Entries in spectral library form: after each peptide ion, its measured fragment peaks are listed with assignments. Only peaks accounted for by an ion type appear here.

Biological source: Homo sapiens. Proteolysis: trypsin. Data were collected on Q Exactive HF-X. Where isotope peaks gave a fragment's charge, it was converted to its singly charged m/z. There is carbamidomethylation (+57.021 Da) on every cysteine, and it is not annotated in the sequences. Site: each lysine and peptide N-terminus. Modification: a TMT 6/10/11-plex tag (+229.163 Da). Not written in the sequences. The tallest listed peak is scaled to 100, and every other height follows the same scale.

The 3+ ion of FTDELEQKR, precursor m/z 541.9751
```text
(101.071) 4 Q immonium
(102.055) 11 E immonium
(112.087) 5 R-NH3 immonium
(120.081) 16 F immonium
(158.093) 4 y_1-NH3
(175.119) 26 y_1
(230.171) 100 cleaved tag
(349.244) 3 a_1
(377.239) 5 b_1
(460.279) 5 b_2-H2O
(515.353) 3 y_2-NH3
(593.315) 20 b_3
(660.436) 6 y_3
(694.363) 3 a_4
(722.358) 13 b_4
(835.442) 2 b_5
(902.564) 8 y_5
(1031.610) 10 y_6
(1247.683) 6 y_8
(1623.916) 41 prec
```
Assignment confidence: high

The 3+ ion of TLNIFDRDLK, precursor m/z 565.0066
```text
(112.087) 4 R-NH3 immonium
(120.081) 39 F immonium
(230.171) 100 cleaved tag
(303.224) 8 a_1
(331.219) 19 b_1
(376.277) 36 y_1
(416.304) 4 a_2
(444.303) 15 b_2
(489.361) 30 y_2
(530.351) 5 a_3
(558.345) 53 b_3
(604.385) 10 y_3
(643.437) 8 a_4
(671.431) 18 b_4
(743.461) 11 y_4-NH3
(760.490) 38 y_4
(818.495) 2 b_5
(858.492) 3 y_5-NH3
(859.495) 3 y_5-NH3 M+1
(933.529) 4 b_6
(1204.652) 13 b_8
(1249.713) 7 y_8
```
Assignment confidence: high